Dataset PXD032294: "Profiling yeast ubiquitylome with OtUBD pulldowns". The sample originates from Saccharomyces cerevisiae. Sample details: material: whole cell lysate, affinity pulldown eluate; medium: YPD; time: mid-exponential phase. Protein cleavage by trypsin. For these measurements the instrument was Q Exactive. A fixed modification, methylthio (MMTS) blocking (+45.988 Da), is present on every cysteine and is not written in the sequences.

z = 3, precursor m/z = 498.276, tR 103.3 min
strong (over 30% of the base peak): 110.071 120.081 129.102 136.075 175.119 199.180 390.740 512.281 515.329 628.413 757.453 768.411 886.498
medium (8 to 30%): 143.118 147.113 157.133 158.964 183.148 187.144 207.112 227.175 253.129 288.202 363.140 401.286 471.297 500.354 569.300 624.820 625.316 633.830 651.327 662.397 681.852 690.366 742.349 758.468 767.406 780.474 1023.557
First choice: LLENHEELNLLR (prob. 99%)
Elemental formula: C65H109N19O21
Calculated monoisotopic mass: 1491.8045 Da
Share of listed intensity explained: 56%
Cleavages seen: 11 of 11
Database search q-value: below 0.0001
Order taken from the database: none
Fragment ions:
199.180	a2
886.498	y7
110.071	imm(H)
515.329	y4
175.119	y1
757.453	y6
512.281	y8++
628.413	y5
690.366	y11++
625.316	y10-NH3++
227.175	b2
288.202	y2
624.820	y10-H2O++
401.286	y3
1023.557	y8
633.830	y10++
681.852	y11-NH3++
569.300	y9++